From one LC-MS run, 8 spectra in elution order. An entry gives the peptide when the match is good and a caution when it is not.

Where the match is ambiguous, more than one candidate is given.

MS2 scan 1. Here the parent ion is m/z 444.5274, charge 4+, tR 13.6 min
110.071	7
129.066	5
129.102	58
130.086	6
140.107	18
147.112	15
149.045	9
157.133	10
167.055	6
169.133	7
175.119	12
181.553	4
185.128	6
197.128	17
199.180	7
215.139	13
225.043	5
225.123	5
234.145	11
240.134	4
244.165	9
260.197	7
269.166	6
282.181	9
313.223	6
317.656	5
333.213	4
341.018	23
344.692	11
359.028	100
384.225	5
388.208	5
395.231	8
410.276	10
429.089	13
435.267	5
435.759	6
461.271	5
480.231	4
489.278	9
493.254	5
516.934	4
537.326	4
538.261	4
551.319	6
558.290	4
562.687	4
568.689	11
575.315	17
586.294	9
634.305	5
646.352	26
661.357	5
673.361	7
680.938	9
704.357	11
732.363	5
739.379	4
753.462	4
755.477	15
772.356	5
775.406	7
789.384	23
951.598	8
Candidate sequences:
1. AGGTKPK(prop)KPVGAAKK(prop)PK - very weak
2. AGGTKPKK(prop)PVGAAKK(prop)PK - very weak
3. AGGTKPK(prop)KPVGAAK(prop)KPK - very weak
4. AGGTKPKK(prop)PVGAAK(prop)KPK - very weak
Fragment annotation (best match):
* 129.066 = b2
* 129.102 = y1-H2O
* 130.086 = y1-NH3
* 147.112 = y1
* 244.165 = y2
* 410.276 = y3-H2O
* 568.689 = y16+++
* 680.938 = y12++
* 755.477 = y7
* 951.598 = y9

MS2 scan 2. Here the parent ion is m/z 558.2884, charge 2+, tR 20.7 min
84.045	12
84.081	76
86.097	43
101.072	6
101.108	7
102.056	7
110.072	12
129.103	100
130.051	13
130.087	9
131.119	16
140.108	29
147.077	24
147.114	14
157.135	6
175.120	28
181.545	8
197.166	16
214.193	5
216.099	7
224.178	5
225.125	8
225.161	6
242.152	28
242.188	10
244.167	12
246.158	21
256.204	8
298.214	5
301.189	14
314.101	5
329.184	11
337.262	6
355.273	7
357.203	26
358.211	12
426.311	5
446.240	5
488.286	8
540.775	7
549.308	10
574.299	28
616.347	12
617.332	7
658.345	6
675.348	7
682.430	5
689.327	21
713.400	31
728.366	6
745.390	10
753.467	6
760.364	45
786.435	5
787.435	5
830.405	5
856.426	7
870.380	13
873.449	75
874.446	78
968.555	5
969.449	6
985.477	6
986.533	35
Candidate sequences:
1. LQEQEK(prop)ER - weak
Fragment annotation:
* 84.045 = immonium E-H2O
* 86.097 = immonium L/I
* 101.072 = immonium Q
* 102.056 = immonium E
* 175.120 = y1
* 225.125 = b2-NH3
* 242.152 = b2
* 488.286 = y3
* 617.332 = y4
* 728.366 = y5-NH3
* 745.390 = y5
* 856.426 = y6-H2O

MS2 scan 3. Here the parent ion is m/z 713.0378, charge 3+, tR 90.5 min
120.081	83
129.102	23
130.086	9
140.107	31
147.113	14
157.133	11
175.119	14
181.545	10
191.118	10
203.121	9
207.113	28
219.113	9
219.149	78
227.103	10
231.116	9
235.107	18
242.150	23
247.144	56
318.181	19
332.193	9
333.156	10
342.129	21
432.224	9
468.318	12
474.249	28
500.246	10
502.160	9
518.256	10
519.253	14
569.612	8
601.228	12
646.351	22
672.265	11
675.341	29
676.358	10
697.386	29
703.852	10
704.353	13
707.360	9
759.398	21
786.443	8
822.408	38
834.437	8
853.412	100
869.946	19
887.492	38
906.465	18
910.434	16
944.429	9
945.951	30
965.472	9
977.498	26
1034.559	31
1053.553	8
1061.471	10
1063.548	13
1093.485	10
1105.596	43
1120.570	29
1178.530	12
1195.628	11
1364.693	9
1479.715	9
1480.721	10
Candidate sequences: no reliable match

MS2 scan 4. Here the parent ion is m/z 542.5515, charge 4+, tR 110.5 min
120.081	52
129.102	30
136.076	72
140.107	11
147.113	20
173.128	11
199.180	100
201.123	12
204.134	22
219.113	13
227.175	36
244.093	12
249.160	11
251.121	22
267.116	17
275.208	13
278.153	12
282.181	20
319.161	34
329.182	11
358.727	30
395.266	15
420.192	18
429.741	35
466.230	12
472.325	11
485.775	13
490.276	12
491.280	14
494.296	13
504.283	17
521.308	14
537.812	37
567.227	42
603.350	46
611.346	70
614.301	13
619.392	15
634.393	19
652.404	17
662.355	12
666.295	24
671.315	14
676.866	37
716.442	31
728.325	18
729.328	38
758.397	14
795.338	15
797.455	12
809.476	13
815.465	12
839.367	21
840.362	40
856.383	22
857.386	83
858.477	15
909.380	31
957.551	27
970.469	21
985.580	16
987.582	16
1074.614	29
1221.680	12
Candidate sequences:
1. EKPLALYMFSSNDK(prop)VIKK - very weak
Fragment annotation:
* 120.081 = immonium F
* 129.102 = y1-H2O
* 136.076 = immonium Y
* 147.113 = y1
* 275.208 = y2
* 282.181 = int PLA
* 395.266 = int PLAL
* 494.296 = y8++
* 521.308 = b5-H2O
* 537.812 = y9++
* 611.346 = y10++
* 634.393 = b6-H2O
* 652.404 = b6
* 676.866 = y11++
* 758.397 = y12++
* 797.455 = b7-H2O
* 815.465 = b7
* 987.582 = y8
* 1074.614 = y9
* 1221.680 = y10

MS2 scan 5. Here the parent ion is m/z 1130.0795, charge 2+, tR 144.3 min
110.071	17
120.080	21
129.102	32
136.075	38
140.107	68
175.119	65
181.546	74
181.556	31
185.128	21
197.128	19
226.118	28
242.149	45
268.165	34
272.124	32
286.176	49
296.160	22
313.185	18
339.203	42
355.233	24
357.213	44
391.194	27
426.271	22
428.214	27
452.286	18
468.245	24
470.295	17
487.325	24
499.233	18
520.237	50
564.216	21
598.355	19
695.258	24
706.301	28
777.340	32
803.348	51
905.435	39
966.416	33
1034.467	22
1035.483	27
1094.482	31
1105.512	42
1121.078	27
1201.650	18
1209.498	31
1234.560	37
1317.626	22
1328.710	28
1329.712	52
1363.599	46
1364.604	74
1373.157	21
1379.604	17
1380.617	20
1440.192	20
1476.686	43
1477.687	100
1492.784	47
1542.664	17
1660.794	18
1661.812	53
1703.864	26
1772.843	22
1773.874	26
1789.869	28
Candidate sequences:
1. LATALQK(prop)LEEAEKAADESER at M+1 - strong
Fragment annotation:
* 175.119 = y1
* 185.128 = b2
* 268.165 = b3-H2O
* 286.176 = b3
* 313.185 = int ALQ
* 339.203 = b4-H2O
* 357.213 = b4
* 391.194 = y3
* 426.271 = int LQK(prop)
* 452.286 = b5-H2O
* 470.295 = b5
* 520.237 = y4
* 598.355 = b6
* 706.301 = y6
* 777.340 = y7
* 905.435 = y8
* 1034.467 = y9
* 1105.512 = y10
* 1121.078 = precursor-NH3++
* 1234.560 = y11
* 1363.599 = y12
* 1364.604 = y12 isotope
* 1476.686 = y13
* 1477.687 = y13 isotope
* 1660.794 = y14

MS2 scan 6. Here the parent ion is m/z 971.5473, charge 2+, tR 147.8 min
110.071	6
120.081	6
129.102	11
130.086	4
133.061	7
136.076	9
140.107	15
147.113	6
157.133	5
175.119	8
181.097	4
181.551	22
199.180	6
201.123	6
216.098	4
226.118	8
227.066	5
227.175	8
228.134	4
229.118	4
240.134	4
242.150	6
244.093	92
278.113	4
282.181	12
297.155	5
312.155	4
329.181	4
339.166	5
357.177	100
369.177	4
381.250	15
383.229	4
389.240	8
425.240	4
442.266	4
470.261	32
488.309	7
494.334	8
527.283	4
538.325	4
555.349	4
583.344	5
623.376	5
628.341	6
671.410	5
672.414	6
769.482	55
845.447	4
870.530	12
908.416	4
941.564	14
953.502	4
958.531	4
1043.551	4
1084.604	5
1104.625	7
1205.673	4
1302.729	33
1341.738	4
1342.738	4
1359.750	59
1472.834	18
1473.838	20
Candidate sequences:
1. DQLLLGPTYATPK(prop)VLEK - strong
Fragment annotation:
* 129.102 = y1-H2O
* 130.086 = y1-NH3
* 136.076 = immonium Y
* 147.113 = y1
* 199.180 = int LL-CO
* 216.098 = a2
* 227.066 = b2-NH3
* 227.175 = int LL
* 242.150 = int QL
* 244.093 = b2
* 282.181 = int PK(prop)
* 329.181 = a3
* 339.166 = b3-H2O
* 357.177 = b3
* 381.250 = int PK(prop)V
* 383.229 = int TPK(prop)
* 389.240 = y3
* 442.266 = a4
* 470.261 = b4
* 488.309 = y4
* 494.334 = int PK(prop)VL
* 555.349 = a5
* 583.344 = b5
* 623.376 = int PK(prop)VLE
* 769.482 = y6
* 870.530 = y7
* 941.564 = y8
* 1104.625 = y9
* 1205.673 = y10
* 1302.729 = y11
* 1341.738 = y12-H2O
* 1342.738 = y12-H2O isotope
* 1359.750 = y12
* 1472.834 = y13
* 1473.838 = y13 isotope

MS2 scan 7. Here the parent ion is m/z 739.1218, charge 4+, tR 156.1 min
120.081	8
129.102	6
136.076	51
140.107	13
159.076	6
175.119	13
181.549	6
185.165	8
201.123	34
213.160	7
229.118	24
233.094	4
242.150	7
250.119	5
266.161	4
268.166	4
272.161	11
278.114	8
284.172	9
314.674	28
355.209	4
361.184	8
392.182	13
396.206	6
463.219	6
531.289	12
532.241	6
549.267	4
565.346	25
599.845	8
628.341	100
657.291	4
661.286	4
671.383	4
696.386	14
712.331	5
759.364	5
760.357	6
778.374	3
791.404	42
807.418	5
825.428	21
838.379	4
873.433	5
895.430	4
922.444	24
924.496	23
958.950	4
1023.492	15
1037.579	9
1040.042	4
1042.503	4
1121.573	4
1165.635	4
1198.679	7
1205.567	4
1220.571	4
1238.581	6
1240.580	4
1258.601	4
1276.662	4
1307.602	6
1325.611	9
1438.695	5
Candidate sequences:
1. TGLYNYYDDEKEK(prop)LQIVEMPLAHK - weak
2. TGLYNYYDDEK(prop)EKLQIVEMPLAHK - very weak
Fragment annotation (best match):
* 129.102 = y1-H2O
* 136.076 = immonium Y
* 159.076 = b2
* 266.161 = y2-H2O
* 272.161 = b3
* 284.172 = y2
* 355.209 = y3
* 532.241 = b5-NH3
* 549.267 = b5
* 565.346 = y5
* 696.386 = y6
* 712.331 = b6
* 807.418 = y7-H2O
* 825.428 = y7
* 838.379 = b13++
* 924.496 = y8
* 958.950 = b15++
* 1037.579 = y9
* 1040.042 = y17++
* 1121.573 = y18++
* 1165.635 = y10

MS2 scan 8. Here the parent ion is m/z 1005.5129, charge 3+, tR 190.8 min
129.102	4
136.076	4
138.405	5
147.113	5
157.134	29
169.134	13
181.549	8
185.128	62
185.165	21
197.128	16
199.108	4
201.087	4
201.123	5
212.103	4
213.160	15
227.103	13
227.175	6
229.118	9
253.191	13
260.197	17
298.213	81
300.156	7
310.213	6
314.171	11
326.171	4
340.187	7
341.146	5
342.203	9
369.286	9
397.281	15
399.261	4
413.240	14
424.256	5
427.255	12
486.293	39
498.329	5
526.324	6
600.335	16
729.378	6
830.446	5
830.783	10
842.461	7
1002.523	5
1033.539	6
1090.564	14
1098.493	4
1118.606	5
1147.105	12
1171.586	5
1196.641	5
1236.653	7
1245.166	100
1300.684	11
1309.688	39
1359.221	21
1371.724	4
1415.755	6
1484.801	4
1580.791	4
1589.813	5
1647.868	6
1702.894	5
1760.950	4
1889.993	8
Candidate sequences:
1. KKWIHC(cam)FEGVTAIIFC(cam)VELSGYDLK at M+1 - weak
Fragment annotation:
* 129.102 = b2++
* 136.076 = immonium Y
* 147.113 = y1
* 260.197 = y2
* 729.378 = b12++
* 842.461 = b14++

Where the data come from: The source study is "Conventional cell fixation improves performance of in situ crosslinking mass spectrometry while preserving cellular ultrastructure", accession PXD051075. The study covers Escherichia coli and Homo sapiens. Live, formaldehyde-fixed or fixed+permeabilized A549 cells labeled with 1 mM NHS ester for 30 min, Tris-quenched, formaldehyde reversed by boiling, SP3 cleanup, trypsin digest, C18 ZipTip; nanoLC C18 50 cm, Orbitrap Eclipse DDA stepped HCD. Sample conditions: strain: A549; material: cells; treatment: 4% formaldehyde fixation; dose: 1 mM labeling reagent; time: 30 min labeling; medium: Ham's F-12K with 10% FBS. Enzyme: trypsin. Acquired on Orbitrap Eclipse with HCD.